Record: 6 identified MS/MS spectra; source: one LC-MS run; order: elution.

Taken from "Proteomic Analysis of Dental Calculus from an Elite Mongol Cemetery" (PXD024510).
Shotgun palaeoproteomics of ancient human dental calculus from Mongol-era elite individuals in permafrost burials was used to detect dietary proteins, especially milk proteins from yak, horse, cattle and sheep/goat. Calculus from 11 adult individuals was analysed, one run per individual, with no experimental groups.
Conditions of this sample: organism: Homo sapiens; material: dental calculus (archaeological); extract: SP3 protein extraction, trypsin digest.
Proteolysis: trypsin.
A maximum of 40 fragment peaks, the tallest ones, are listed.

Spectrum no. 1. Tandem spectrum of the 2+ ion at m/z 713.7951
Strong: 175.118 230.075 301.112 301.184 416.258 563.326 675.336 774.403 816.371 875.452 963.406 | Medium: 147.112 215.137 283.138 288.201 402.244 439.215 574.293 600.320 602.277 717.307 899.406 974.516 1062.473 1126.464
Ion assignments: 147.11 [y1 +K]; 439.22 [y3 +YE]; 602.28 [y4 +Y]; 717.31 [y5 +D]; 816.37 [y6 +V]; 963.41 [y7 +M[+15.9949]]; 1126.46 [y8 +Y]; 230.08 [b2 +DN]; 301.11 [b3 +A]; 899.41 [y7-CH4SO]; 1062.47 [y8-CH4SO]
Possible identities:
  DNAYM[+15.9949]VDYYEK, 0.99
Precursor neutral mass: 1425.576 Da

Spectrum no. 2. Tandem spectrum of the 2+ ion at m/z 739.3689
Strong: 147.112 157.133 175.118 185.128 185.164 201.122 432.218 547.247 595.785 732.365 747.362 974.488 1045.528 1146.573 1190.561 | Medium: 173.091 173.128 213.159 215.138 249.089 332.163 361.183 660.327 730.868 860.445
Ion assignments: 175.12 [y1 +R]; 361.18 [y3 +AD]; 432.22 [y4 +A]; 547.25 [y5 +D]; 660.33 [y6 +L]; 747.36 [y7 +S]; 860.45 [y8 +L]; 974.49 [y9 +N]; 1045.53 [y10 +A]; 1146.57 [y11 +T]; 185.13 [b2 +AI]; 332.16 [b3 +M[+15.9949]]; 157.13 [a2]; 173.09 [int TA]; 173.13 [int LS-CO]; 201.12 [int LS]; 249.09 [int M[+15.9949]T]
Possible identities:
  AIM[+15.9949]TANLSLDAADR, 0.99
Precursor neutral mass: 1476.723 Da

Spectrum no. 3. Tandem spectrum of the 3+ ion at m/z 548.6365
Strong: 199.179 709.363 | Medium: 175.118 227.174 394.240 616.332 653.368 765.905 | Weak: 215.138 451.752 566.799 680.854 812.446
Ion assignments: 175.12 [y1 +R]; 394.24 [y6++]; 451.75 [y7++ +D]; 566.80 [y9++ +TE]; 616.33 [y10++ +V]; 680.85 [y11++ +E]; 709.36 [y12++ +G]; 765.91 [y13++ +I]; 227.17 [b2 +II]; 199.18 [a2]; 215.14 [int TL]
Possible identities:
  IIGEVTEDRLETLR, 0.99
Precursor neutral mass: 1642.888 Da

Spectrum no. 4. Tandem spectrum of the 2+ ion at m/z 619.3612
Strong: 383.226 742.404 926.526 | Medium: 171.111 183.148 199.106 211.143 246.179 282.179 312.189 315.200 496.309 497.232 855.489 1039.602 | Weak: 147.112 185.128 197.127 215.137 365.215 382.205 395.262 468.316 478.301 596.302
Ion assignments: 147.11 [y1 +K]; 246.18 [y2 +V]; 742.40 [y7]; 855.49 [y8 +I]; 926.53 [y9 +A]; 1039.60 [y10 +I]; 199.11 [b2 +TP]; 312.19 [b3 +I]; 383.23 [b4 +A]; 496.31 [b5 +I]; 365.22 [b4-H2O]; 478.30 [b5-H2O]; 171.11 [a2]; 468.32 [a5]; 183.15 [int PI-CO]; 185.13 [int IA]; 211.14 [int PI]; 282.18 [int PIA]; 382.21 [int PANV]; 395.26 [int PIAI]; 497.23 [int PANVD]; 596.30 [int PANVDV]
Possible identities:
  TPIAIPANVDVK, 0.99
Precursor neutral mass: 1236.708 Da

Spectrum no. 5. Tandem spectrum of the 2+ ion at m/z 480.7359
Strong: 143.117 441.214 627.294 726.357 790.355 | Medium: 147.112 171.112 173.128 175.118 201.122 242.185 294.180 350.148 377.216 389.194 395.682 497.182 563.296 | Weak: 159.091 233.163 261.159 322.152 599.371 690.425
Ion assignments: 147.11 [y1 +K]; 294.18 [y2 +F]; 441.21 [y3 +M[+15.9949]]; 627.29 [y4 +W]; 790.36 [y5 +Y]; 395.68 [y5++]; 171.11 [b2 +GL]; 377.22 [y3-CH4SO]; 563.30 [y4-CH4SO]; 726.36 [y5-CH4SO]; 143.12 [a2]; 322.15 [int YW-CO]; 350.15 [int YW]; 497.18 [int YWM[+15.9949]]; 159.09 [imm W]
Possible identities:
  GLYWM[+15.9949]FK, 0.99
Precursor neutral mass: 959.457 Da

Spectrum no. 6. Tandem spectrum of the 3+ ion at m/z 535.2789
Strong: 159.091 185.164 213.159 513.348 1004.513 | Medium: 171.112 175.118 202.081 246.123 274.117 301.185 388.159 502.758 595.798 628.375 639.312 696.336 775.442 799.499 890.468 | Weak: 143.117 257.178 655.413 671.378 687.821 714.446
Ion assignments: 175.12 [y1 +R]; 513.35 [y4 +PLK]; 257.18 [y4++]; 628.38 [y5 +D]; 775.44 [y6 +F]; 890.47 [y7 +D]; 1004.51 [y8 +N]; 502.76 [y8++]; 595.80 [y9++ +W]; 639.31 [y10++ +S]; 696.34 [y11++ +N]; 213.16 [b2 +IV]; 687.82 [y11-NH3++]; 185.16 [a2]; 202.08 [int NS]; 246.12 [int SW-CO]; 274.12 [int SW]; 388.16 [int NSW]; 159.09 [imm W]
Possible identities:
  IVNSWNDFDPLKR, 0.99
Precursor neutral mass: 1602.815 Da